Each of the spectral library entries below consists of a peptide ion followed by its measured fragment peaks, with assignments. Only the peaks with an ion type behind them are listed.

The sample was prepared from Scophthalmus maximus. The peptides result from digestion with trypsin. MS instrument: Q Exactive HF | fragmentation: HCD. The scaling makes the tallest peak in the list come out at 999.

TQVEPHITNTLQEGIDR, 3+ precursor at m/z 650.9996
* pk 110.071 564 = H immonium
* pk 175.119 803 = y1
* pk 212.103 170 = b2-18
* pk 230.114 761 = b2
* pk 290.146 999 = y2
* pk 329.182 190 = b3
* pk 458.224 123 = b4
* pk 460.255 333 = y4
* pk 561.279 112 = b10(2+)
* pk 572.262 122 = y5-17
* pk 589.293 521 = y5
* pk 698.865 203 = y12(2+)
* pk 699.350 186 = y6-18
* pk 700.317 351 = y6-17
* pk 717.354 747 = y6
* pk 738.881 147 = y13-17(2+)
* pk 747.386 718 = y13(2+)
* pk 830.431 214 = y7
* pk 1045.512 155 = y9
* pk 1146.573 437 = y10
* pk 1259.672 196 = y11
Estimated probability: 99%

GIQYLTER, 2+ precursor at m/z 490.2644
* pk 136.076 228 = Y immonium
* pk 143.118 999 = a2
* pk 171.113 247 = b2
* pk 175.119 381 = y1
* pk 299.172 153 = b3
* pk 304.162 131 = y2
* pk 396.206 430 = y6-18(2+)
* pk 405.209 427 = y3
* pk 481.256 77 = precursor-18(2+)
* pk 518.293 330 = y4
* pk 681.356 807 = y5
* pk 792.386 193 = y6-17
* pk 809.416 683 = y6
Estimated probability: 99%

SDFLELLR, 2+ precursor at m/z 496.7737
* pk 120.081 999 = F immonium
* pk 175.072 120 = a2
* pk 175.119 121 = y1
* pk 199.181 36 = int LL-28
* pk 203.067 147 = b2
* pk 215.140 32 = int LE-28
* pk 227.175 32 = int LL
* pk 233.165 524 = int FL-28
* pk 243.134 44 = int LE
* pk 261.159 159 = int FL
* pk 288.203 52 = y2
* pk 350.135 109 = b3
* pk 390.202 34 = int FLE
* pk 401.286 86 = y3
* pk 463.225 33 = b4
* pk 530.330 402 = y4
* pk 643.416 304 = y5
* pk 790.481 264 = y6
Estimated probability: 99%